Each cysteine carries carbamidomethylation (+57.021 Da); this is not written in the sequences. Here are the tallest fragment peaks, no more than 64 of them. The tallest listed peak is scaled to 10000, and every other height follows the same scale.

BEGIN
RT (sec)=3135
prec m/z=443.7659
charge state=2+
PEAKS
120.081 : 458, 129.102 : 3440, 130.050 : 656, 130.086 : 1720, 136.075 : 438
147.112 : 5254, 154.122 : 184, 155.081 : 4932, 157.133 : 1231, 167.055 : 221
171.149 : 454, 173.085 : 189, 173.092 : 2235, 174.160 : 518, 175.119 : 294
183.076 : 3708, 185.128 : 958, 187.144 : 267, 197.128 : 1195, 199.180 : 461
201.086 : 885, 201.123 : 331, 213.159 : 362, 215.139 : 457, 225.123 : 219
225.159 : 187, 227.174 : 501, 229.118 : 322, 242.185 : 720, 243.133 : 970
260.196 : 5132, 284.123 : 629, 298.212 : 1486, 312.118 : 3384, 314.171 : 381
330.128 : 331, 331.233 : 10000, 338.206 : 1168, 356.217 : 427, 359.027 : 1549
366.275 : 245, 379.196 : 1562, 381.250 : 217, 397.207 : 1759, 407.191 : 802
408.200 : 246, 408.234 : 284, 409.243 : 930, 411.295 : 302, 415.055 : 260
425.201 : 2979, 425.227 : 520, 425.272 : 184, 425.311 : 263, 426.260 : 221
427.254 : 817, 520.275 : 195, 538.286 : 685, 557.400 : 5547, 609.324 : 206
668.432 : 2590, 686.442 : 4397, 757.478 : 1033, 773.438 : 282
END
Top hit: EAELLALK
Assignment confidence: 99%
Molecular formula: C40H71N9O13
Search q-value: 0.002
Source protein: Proteasome subunit alpha type (PUP2, Q59PZ1)
Position in protein: 195-202
Fragment ions: 129.102 y1-H2O | 130.086 y1-NH3 | 147.112 y1 | 157.133 int(LA-CO) | 173.092 a2 | 183.076 b2-H2O | 185.128 int(LA) | 199.180 int(LL-CO) | 201.086 b2 | 215.139 int(EL-CO) | 225.123 int(EL-H2O) | 227.174 int(LL) | 242.185 y2-H2O | 243.133 int(EL) | 260.196 y2 | 298.212 int(LLA) | 312.118 b3-H2O | 314.171 int(AEL) | 330.128 b3 | 331.233 y3 | 338.206 int(ELL-H2O) | 356.217 int(ELL) | 411.295 int(LLAL) | 425.201 b4-H2O | 427.254 int(AELL) | 538.286 b5-H2O | 557.400 y5 | 609.324 b6-H2O | 668.432 y6-H2O | 686.442 y6 | 757.478 y7

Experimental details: The sample was prepared from Candida albicans. Biofilm EVs (20 µg protein) lysed in SDS with sonication, TCA precipitated, SP3 bead cleanup, DTT/IAA, Trypsin/Lys-C digestion; nanoLC (PepMap C18) coupled to Q Exactive, data-dependent MS/MS, Mascot search against Swiss-Prot Fungi. Protease: trypsin. MS/MS acquired on Q Exactive HF.